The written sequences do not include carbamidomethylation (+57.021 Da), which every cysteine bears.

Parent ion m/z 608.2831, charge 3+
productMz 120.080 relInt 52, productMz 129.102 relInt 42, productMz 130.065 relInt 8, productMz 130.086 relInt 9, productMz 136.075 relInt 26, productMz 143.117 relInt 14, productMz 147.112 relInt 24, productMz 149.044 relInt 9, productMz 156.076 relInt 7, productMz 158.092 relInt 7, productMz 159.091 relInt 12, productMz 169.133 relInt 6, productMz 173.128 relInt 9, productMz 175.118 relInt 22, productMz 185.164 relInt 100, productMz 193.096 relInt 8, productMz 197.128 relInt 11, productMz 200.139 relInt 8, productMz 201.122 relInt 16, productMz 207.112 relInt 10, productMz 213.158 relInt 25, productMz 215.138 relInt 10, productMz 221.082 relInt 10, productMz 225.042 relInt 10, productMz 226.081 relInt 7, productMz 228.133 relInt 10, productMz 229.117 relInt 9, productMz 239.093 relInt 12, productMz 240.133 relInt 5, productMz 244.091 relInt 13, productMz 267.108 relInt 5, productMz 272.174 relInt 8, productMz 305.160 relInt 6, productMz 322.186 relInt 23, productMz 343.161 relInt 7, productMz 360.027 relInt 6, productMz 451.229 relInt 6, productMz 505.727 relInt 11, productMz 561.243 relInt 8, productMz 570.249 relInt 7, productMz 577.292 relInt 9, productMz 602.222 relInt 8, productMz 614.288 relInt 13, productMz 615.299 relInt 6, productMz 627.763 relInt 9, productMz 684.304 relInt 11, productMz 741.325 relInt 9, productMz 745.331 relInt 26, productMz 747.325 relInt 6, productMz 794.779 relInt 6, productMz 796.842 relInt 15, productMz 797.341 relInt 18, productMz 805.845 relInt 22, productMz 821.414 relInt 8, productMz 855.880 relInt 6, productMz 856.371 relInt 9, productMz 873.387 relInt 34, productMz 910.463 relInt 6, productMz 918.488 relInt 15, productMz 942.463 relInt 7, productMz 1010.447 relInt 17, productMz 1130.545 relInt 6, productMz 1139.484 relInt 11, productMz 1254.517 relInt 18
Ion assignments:
120.080 imm F
136.075 imm Y
158.092 y1-NH3
175.118 y1
185.164 a2
200.139 int. NL-CO
201.122 int. VE-CO
213.158 b2
226.081 int. EN-H2O
228.133 int. NL
229.117 int. VE
244.091 int. EN
267.108 int. EH
305.160 y2-NH3
322.186 y2
343.161 int. VEN
451.229 y3
505.727 y7 2+
561.243 y8-H2O 2+
570.249 y8 2+
614.288 y4
627.763 y9 2+
684.304 y10 2+
741.325 y11 2+
745.331 y5
796.842 y12-H2O 2+
797.341 y12-H2O 2+ isotope
805.845 y12 2+
873.387 y6
1010.447 y7
1139.484 y8
1254.517 y9
Match: LVENLDEHQMYEFR [very high]
Calculated mass: 1821.8356 Da
Precursor mass error: -4.4 ppm
Bond coverage: 12 of 13
Taxon: Mus musculus
Peptide ends: one end was not made by the enzyme
Order not fixed by the main ion series: L1-V2

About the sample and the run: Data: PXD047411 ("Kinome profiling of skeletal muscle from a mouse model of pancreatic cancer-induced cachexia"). The biological source of the sample is Mus musculus. The sample: strain: C57BL/6J; material: quadriceps muscle; extract: multiplexed kinase inhibitor bead enrichment. Protease: trypsin. Measured on Q Exactive HF (HCD).